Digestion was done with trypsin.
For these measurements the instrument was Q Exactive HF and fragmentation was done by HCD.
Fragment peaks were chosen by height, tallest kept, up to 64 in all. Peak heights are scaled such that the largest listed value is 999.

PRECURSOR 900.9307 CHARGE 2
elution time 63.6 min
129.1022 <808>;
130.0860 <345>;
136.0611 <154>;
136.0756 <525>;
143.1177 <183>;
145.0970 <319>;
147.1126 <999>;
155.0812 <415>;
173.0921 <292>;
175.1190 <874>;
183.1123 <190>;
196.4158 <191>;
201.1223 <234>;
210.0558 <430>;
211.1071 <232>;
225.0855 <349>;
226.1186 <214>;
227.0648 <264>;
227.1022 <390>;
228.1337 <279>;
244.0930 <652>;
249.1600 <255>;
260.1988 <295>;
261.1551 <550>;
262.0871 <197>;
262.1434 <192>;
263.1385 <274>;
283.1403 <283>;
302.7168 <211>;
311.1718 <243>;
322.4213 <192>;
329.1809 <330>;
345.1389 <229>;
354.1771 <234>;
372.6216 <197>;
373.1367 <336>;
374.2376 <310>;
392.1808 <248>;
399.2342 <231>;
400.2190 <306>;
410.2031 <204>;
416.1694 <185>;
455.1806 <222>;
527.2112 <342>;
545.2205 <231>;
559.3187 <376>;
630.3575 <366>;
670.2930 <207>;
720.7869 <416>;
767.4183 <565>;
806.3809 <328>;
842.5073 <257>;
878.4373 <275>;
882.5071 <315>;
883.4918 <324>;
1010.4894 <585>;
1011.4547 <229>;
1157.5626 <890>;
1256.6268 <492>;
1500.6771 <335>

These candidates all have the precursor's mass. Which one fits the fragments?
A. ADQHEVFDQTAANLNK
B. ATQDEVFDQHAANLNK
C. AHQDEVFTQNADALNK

Answer: B

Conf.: 99%
Matched peaks: 129.1022: y(1)-H2O; 130.0860: y(1)-NH3; 145.0970: a(2); 147.1126: y(1); 155.0812: b(2)-H2O; 173.0921: b(2); 261.1551: y(2); 283.1403: b(3)-H2O; 345.1389: int(TQD); 373.1367: int(QDE); 374.2376: y(3); 416.1694: b(4); 527.2112: b(5)-H2O; 545.2205: b(5); 559.3187: y(5); 630.3575: y(6); 767.4183: y(7); 806.3809: y(14)-NH3²⁺; 878.4373: y(8)-NH3; 1010.4894: y(9); 1157.5626: y(10); 1256.6268: y(11)